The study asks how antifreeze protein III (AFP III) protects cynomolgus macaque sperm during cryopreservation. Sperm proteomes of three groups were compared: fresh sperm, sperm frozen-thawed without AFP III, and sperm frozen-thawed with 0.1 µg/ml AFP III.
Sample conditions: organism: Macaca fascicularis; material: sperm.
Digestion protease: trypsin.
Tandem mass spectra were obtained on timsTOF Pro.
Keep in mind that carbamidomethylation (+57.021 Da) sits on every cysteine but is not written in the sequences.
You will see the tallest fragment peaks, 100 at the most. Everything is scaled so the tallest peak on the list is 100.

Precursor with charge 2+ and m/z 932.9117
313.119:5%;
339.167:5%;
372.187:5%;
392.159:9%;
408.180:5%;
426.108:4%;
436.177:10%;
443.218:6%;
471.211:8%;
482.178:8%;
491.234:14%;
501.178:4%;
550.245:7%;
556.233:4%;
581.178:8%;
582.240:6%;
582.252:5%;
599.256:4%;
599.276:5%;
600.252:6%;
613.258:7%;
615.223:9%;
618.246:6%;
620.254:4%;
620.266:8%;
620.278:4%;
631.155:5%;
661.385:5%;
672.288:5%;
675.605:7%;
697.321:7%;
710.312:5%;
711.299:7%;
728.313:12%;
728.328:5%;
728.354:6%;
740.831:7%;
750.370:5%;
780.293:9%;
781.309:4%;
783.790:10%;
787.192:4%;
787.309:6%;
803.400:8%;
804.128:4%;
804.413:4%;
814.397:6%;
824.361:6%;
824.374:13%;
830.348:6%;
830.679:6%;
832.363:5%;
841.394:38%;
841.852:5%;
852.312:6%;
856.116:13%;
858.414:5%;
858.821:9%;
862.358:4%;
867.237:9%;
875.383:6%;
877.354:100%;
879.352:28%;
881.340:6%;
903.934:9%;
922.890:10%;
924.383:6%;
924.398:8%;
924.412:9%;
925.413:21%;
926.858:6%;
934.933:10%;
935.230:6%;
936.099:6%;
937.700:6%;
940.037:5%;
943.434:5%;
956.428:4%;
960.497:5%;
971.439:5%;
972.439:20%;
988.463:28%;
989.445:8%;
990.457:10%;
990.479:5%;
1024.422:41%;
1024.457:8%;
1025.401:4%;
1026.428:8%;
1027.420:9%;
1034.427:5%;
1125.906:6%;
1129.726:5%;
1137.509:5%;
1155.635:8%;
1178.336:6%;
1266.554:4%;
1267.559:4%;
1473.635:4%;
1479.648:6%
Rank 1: LADGNQELFPCEVCGR
Certainty: 0.90
Mods: only the fixed ones
Mass error: -8.3 ppm
Matched intensity: 38%
Neutral mass: 1863.809 Da
Stretches of unproven order: L1-N5, C14-R16
Annotated peaks:
ion	m/z
y7	877.354
y8	1024.422
b8	841.394
b9	988.463
y4	491.234
b8-NH3	824.374
y6	780.293
precursor-NH3^2+	924.412
y3	392.159
b5	471.211
b7-NH3	711.299
a5	443.218
b7-H2O	710.312
b6	599.276
b7	728.328
y9	1137.509
b4-H2O	339.167
b6-NH3	582.252
b9-NH3	971.439
y10 M+1	1267.559
y10	1266.554
y5	620.278
b13	1473.635